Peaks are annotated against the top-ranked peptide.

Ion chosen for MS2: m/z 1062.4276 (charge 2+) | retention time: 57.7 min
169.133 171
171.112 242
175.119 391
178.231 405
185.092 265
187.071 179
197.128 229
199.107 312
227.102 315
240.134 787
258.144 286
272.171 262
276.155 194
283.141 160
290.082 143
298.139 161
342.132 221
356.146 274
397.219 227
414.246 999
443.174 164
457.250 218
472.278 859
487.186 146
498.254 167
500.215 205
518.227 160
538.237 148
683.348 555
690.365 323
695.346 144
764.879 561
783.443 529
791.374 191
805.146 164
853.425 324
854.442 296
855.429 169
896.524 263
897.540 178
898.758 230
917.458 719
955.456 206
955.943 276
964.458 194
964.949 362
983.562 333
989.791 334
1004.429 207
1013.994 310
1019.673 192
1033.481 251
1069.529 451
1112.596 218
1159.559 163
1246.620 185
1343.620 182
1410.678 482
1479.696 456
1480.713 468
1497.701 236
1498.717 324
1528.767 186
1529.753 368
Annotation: 175.12 = y1 +R | 414.25 = y4 +PAA | 783.44 = y8 | 896.52 = y9 +L | 983.56 = y10 +S | 1112.60 = y11 +E | 518.23 = b4 | 397.22 = y4-NH3 | 500.22 = b4-H2O
Best candidate: [Acetyl]-MEKSS[Phospho]S[Phospho]C[Carbamidomethyl]ESLGAQLPAAR
Estimated confidence: low, 45%
Alternative assignments: [Acetyl]-MEKS[Phospho]S[Phospho]SC[Carbamidomethyl]ESLGAQLPAAR (very low, 35%); [Acetyl]-MEKS[Phospho]SS[Phospho]C[Carbamidomethyl]ESLGAQLPAAR (very low, 10%)
Protein: Phosphatidylinositol-3,5-bisphosphate 3-phosphatase MTMR2 (Mtmr2, Q9Z2D1) | Location: 1-18 | Species: Mus musculus

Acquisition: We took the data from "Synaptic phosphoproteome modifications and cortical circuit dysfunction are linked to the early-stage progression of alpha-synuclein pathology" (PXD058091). Source species: Mus musculus. Digestion enzyme: trypsin. Run on Orbitrap Fusion Lumos, fragmented with HCD.